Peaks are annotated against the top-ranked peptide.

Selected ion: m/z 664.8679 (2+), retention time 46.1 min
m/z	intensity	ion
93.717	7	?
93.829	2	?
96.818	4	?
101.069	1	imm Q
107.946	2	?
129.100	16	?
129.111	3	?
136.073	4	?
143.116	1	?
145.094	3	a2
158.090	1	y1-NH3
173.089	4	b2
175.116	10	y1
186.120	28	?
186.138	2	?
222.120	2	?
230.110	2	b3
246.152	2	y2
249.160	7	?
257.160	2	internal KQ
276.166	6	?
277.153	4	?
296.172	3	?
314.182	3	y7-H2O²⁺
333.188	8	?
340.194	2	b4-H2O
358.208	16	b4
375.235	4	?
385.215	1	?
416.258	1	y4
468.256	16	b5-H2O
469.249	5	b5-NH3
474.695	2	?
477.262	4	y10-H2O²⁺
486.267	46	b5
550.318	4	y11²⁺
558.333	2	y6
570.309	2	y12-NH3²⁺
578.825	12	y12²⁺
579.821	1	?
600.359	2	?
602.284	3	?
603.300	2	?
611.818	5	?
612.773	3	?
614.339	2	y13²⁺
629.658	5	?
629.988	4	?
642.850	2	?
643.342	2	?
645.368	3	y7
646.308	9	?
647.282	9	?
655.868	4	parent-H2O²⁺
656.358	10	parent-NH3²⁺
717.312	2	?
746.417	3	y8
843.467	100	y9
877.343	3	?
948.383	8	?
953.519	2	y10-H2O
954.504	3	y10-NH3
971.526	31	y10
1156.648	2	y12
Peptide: TAGKQPTSAAAVAR - 0.99
Molecular formula: C55H97N19O19
Precursor error: +0.3 ppm
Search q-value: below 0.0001

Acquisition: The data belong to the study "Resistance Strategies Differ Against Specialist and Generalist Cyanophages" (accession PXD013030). Sample conditions: organism: Synechococcus; treatment: uninfected. The protease used was trypsin. Instrument used: Q Exactive. Fragmentation used: HCD.